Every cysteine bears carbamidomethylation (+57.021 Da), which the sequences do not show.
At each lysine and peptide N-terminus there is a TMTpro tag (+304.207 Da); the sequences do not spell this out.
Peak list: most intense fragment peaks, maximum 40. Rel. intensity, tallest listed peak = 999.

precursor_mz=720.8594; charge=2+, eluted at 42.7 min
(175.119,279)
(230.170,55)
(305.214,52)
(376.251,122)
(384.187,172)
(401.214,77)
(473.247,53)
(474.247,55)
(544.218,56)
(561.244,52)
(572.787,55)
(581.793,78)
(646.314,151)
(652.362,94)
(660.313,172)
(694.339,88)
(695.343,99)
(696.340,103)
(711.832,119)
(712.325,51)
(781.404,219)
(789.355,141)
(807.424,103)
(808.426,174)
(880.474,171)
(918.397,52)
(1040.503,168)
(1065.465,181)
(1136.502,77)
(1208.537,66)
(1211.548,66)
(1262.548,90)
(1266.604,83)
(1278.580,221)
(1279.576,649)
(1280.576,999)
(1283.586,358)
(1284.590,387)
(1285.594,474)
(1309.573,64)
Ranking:
1. AFEEVCPER: 99%
PTMs: only the fixed ones; Monoisotopic mass: 1439.7040 Da; Protein's organism: Mus musculus; Precursor neutral mass: 1439.704 Da; Peptide ends: one end was not made by the enzyme; Residues whose order the peaks leave open: P7-E8
Fragment annotation:
(175.119,279) [y1]
(230.170,55) [unassigned]
(305.214,52) [whole tag]
(376.251,122) [b1]
(384.187,172) [y3-NH3]
(401.214,77) [y3]
(473.247,53) [unassigned]
(474.247,55) [unassigned]
(544.218,56) [y4-NH3]
(561.244,52) [y4]
(572.787,55) [unassigned]
(581.793,78) [unassigned]
(646.314,151) [unassigned]
(652.362,94) [b3]
(660.313,172) [y5]
(694.339,88) [unassigned]
(695.343,99) [unassigned]
(696.340,103) [unassigned]
(711.832,119) [unassigned]
(712.325,51) [unassigned]
(781.404,219) [b4]
(789.355,141) [y6]
(807.424,103) [unassigned]
(808.426,174) [unassigned]
(880.474,171) [b5]
(918.397,52) [y7]
(1040.503,168) [b6]
(1065.465,181) [y8]
(1136.502,77) [unassigned]
(1208.537,66) [unassigned]
(1211.548,66) [unassigned]
(1262.548,90) [unassigned]
(1266.604,83) [b8]
(1278.580,221) [unassigned]
(1279.576,649) [unassigned]
(1280.576,999) [unassigned]
(1283.586,358) [unassigned]
(1284.590,387) [unassigned]
(1285.594,474) [unassigned]
(1309.573,64) [unassigned]

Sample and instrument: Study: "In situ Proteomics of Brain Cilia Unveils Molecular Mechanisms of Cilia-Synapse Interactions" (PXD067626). This sample is of Mus musculus origin. Sample details: extract: streptavidin-enriched biotinylated proteins; fraction: fraction 1. Proteins were digested with trypsin. The fragmentation method was HCD.